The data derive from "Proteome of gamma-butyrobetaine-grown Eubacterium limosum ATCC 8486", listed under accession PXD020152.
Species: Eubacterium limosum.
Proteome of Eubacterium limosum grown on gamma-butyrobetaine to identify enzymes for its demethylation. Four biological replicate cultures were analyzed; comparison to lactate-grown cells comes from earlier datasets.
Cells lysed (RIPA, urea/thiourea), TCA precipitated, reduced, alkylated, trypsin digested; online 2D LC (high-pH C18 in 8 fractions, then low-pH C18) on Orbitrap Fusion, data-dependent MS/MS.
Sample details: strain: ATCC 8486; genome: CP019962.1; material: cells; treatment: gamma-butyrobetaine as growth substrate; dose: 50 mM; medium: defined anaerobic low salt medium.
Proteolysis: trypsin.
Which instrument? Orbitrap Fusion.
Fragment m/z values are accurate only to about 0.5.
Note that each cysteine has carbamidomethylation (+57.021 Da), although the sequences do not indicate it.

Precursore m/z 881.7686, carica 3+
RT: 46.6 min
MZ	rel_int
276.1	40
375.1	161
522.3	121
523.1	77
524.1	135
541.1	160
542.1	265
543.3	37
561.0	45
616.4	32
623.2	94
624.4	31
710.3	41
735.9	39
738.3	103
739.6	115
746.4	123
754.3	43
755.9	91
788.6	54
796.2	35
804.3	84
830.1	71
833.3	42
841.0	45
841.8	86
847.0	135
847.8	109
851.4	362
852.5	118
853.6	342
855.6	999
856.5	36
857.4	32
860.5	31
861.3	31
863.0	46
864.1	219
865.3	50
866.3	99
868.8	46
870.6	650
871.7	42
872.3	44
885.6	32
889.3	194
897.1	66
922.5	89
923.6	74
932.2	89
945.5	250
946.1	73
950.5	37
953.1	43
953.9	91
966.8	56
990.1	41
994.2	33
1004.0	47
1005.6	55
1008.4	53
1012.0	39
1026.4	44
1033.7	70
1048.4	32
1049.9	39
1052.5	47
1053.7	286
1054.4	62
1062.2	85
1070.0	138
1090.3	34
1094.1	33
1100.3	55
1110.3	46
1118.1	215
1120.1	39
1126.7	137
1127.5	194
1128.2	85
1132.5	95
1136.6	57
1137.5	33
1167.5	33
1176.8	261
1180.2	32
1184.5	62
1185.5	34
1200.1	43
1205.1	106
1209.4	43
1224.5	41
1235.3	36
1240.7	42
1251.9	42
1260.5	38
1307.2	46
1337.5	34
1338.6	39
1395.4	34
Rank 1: SM[Oxidation]AEAAGFQVTDLGIDVAIDTFVEK (confidence 0.90)
Formula: C116H183N27O41S | Calculated mass: 2642.2785 Da | Precursor error: +2.0 ppm | Explained intensity: 19% | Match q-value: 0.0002
Ions assigned:
276.1,y2
375.1,y3
522.3,y4
623.2,y5
624.4,y5 M+1
710.3,y13²⁺
738.3,y6
851.4,y7
852.5,y7 M+1
922.5,y8
932.2,y17²⁺
953.9,b19²⁺
1005.6,y18²⁺
1008.4,b10
1070.0,y20²⁺
1136.6,y10
1137.5,y10 M+1
1205.1,y23²⁺
1224.5,b12
1337.5,b13